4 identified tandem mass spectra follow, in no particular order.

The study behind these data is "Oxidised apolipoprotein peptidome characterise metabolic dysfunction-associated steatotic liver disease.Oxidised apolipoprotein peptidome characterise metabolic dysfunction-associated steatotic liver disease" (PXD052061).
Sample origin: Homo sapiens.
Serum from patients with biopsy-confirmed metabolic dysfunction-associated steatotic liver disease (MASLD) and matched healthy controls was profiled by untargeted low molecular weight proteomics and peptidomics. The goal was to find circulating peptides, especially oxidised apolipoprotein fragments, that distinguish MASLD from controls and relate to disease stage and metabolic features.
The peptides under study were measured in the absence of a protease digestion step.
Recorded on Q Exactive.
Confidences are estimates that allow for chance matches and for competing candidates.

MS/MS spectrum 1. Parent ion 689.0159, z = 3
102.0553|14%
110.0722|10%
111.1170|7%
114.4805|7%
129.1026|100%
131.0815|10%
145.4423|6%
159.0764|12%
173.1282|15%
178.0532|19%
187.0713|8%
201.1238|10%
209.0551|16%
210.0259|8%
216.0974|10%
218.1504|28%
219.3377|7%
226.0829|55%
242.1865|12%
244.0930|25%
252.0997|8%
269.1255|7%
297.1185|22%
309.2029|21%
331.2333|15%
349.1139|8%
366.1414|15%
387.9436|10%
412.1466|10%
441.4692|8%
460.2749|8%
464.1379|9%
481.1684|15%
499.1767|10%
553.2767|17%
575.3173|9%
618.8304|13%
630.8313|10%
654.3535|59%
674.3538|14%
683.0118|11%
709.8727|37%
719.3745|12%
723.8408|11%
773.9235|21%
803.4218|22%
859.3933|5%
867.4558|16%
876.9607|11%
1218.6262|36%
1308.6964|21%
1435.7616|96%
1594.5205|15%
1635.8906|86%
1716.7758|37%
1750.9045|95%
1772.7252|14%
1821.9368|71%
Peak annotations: 218.1504 y2+; 331.2333 y3+; 460.2749 y4+; 575.3173 y10++; 618.8304 y11++; 654.3535 y12++; 1435.7616 y13+; 1635.8906 y15+; 1750.9045 y16+; 1821.9368 y17+; 244.0930 b2+; 201.1238 y2-NH3+; 709.8727 y13-NH3++; 867.4558 y16-NH3++; 226.0829 b2-H2O+; 297.1185 b3-H2O+; 412.1466 b4-H2O+; 499.1767 b5-H2O+; 1716.7758 b16-H2O+; 859.3933 b16-NH3++; 102.0553 a1+; 216.0974 a2+; 683.0118 p-H2O+++; 131.0815 int(AS-CO); 159.0764 int(AS); 187.0713 int(AD); 242.1865 int(LK); 110.0722 imm(H)
Leading candidate: ENADSLQASLRPHADELKA
P(correct): 99%
Alternative assignments: none found

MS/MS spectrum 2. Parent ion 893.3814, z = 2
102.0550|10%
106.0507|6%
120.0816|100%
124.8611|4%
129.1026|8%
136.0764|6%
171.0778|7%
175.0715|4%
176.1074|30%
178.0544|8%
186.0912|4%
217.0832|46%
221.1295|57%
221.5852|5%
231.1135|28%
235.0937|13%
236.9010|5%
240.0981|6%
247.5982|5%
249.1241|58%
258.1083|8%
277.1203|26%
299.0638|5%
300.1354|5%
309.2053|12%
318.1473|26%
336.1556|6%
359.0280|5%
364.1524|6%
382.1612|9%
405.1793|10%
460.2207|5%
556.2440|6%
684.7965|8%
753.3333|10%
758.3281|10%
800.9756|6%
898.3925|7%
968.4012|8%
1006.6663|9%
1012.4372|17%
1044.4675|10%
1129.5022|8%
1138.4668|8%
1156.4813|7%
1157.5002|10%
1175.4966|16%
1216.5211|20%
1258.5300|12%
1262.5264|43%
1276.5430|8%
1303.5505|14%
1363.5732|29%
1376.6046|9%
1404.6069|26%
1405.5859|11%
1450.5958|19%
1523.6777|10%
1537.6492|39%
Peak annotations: 106.0507 y1+; 235.0937 y2+; 382.1612 y3+; 898.3925 y8+; 1012.4372 y9+; 1175.4966 y10+; 1262.5264 y11+; 1363.5732 y12+; 1450.5958 y13+; 1537.6492 y14+; 249.1241 b2+; 336.1556 b3+; 1044.4675 b9+; 1216.5211 b11+; 1303.5505 b12+; 1404.6069 b13+; 217.0832 y2-H2O+; 364.1524 y3-H2O+; 1157.5002 y10-H2O+; 231.1135 b2-H2O+; 318.1473 b3-H2O+; 405.1793 b4-H2O+; 221.1295 a2+; 1376.6046 a13+; 175.0715 int(SS); 277.1203 int(FE); 102.0550 imm(E); 120.0816 imm(F); 136.0764 imm(Y)
Leading candidate: FTSSTSYNRGDSTFES
P(correct): 99%
Alternative assignments: none found

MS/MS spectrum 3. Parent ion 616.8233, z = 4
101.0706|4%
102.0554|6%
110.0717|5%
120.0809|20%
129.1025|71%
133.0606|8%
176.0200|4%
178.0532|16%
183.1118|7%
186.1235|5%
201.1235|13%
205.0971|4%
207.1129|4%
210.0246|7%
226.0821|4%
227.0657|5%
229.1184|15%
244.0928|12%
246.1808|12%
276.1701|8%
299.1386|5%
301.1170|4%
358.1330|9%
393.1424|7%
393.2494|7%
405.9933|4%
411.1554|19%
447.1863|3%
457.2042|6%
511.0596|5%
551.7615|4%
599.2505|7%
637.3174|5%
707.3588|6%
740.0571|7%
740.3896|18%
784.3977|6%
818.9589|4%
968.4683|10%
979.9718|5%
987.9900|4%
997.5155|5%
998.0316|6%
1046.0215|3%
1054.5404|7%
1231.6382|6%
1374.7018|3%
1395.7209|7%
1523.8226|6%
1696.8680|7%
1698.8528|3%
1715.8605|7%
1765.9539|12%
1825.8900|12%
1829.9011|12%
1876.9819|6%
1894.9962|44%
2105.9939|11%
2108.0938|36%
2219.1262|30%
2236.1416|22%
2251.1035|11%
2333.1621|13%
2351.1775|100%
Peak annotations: 246.1808 y2+; 393.2494 y3+; 637.3174 y5+; 968.4683 y8+; 1395.7209 y12+; 1523.8226 y13+; 818.9589 y14++; 1765.9539 y15+; 1894.9962 y16+; 997.5155 y17++; 2108.0938 y18+; 1054.5404 y18++; 2236.1416 y19+; 2351.1775 y20+; 784.3977 y20+++; 229.1184 b2+; 2219.1262 b19+; 1876.9819 y16-H2O+; 1046.0215 y18-NH3++; 2333.1621 y20-H2O+; 740.3896 b13-NH3++; 201.1235 a2+; 186.1235 int(KG); 244.0928 int(DQ); 276.1701 int(FK); 358.1330 int(DQN); 447.1863 int(PYAD); 457.2042 int(DQNV); 101.0706 imm(Q); 102.0554 imm(E); 120.0809 imm(F)
Leading candidate: IDQNVEELKGRLTPYADEFKV
P(correct): 99%
Alternative assignments: none found

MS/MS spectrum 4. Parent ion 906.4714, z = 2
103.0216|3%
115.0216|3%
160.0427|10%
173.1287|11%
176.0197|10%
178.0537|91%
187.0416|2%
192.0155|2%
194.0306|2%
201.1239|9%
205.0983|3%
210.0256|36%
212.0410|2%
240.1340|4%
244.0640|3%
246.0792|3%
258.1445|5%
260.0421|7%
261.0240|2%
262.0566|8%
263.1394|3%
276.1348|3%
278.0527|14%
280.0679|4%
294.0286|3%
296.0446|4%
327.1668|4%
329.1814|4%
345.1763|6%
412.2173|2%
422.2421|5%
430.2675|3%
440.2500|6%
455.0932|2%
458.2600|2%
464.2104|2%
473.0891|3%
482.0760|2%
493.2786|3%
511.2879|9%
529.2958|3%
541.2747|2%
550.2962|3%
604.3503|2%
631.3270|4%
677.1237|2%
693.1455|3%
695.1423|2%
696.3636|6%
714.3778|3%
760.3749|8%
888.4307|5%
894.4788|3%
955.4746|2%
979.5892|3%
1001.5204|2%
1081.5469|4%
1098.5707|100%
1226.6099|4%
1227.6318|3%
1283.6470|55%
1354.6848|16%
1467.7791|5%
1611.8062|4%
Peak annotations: 205.0983 y1+; 276.1348 y2+; 631.3270 y5+; 760.3749 y6+; 888.4307 y7+; 1001.5204 y8+; 1098.5707 y9+; 1226.6099 y10+; 1283.6470 y11+; 1354.6848 y12+; 1467.7791 y13+; 1611.8062 y15+; 201.1239 b2+; 258.1445 b3+; 345.1763 b4+; 458.2600 b5+; 529.2958 b6+; 714.3778 b8+; 1081.5469 y9-NH3+; 541.2747 y9-NH3++; 240.1340 b3-H2O+; 327.1668 b4-H2O+; 440.2500 b5-H2O+; 511.2879 b6-H2O+; 696.3636 b8-H2O+; 173.1287 a2+; 430.2675 a5+; 329.1814 int(GSLA)
Leading candidate: TVGSLAGQPLQERAQAW
P(correct): 99%
Alternative assignments: none found